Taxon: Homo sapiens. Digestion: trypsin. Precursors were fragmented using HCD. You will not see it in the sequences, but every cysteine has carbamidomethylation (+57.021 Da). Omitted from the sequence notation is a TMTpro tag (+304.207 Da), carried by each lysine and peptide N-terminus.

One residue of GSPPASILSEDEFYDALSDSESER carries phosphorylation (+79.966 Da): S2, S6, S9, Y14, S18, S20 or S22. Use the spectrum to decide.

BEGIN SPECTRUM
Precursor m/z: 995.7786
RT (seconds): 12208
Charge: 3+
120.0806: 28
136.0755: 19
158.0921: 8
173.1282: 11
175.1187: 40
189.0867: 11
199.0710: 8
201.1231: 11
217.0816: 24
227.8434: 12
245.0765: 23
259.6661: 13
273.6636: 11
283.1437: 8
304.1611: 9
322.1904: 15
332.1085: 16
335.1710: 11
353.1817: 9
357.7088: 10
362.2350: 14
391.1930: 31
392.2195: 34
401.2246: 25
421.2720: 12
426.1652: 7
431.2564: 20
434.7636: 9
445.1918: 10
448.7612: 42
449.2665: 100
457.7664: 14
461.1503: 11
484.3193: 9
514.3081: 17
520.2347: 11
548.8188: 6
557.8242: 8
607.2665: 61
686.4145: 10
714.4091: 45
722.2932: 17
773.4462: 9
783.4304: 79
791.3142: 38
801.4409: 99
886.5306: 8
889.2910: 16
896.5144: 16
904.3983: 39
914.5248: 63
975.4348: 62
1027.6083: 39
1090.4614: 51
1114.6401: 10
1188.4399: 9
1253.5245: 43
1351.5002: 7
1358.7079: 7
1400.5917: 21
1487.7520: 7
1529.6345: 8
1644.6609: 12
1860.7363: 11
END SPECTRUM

The modified site is S18, giving GSPPASILSEDEFYDALS[Phospho]DSESER. Modification at S18 explains y5 at 607.2665 and y6 at 722.2932; modification at S20 does not. The fragment evidence, y7 at 889.2910 and y10 at 1188.4399, agrees with S18 but not with Y14. y3 at 391.1930, y5 at 607.2665 and y6 at 722.2932: consistent with S18, not with S22.

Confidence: high, 99%
Ion assignments:
120.0806,imm(F)
136.0755,imm(Y)
158.0921,y1-NH3
173.1282,int(SI-CO)
175.1187,y1
189.0867,int(SE-CO)
199.0710,int(SE-H2O)
201.1231,int(SI)
217.0816,int(SE)
245.0765,int(ED)
304.1611,y2
332.1085,int(SED)
353.1817,int(SPPA)
362.2350,b1
391.1930,y3
421.2720,a2
426.1652,int(FYD)
431.2564,b2-H2O
445.1918,int(LSED)
449.2665,b2
461.1503,int(SEDE)
520.2347,y4
607.2665,y5
686.4145,a5
714.4091,b5
722.2932,y6
773.4462,a6
783.4304,b6-H2O
791.3142,y7-H3PO4
801.4409,b6
886.5306,a7
889.2910,y7
896.5144,b7-H2O
904.3983,y8-H3PO4
914.5248,b7
975.4348,y9-H3PO4
1027.6083,b8
1090.4614,y10-H3PO4
1114.6401,b9
1188.4399,y10
1253.5245,y11-H3PO4
1351.5002,y11
1358.7079,b11
1400.5917,y12-H3PO4
1487.7520,b12
1529.6345,y13-H3PO4
1644.6609,y14-H3PO4
1860.7363,y16-H3PO4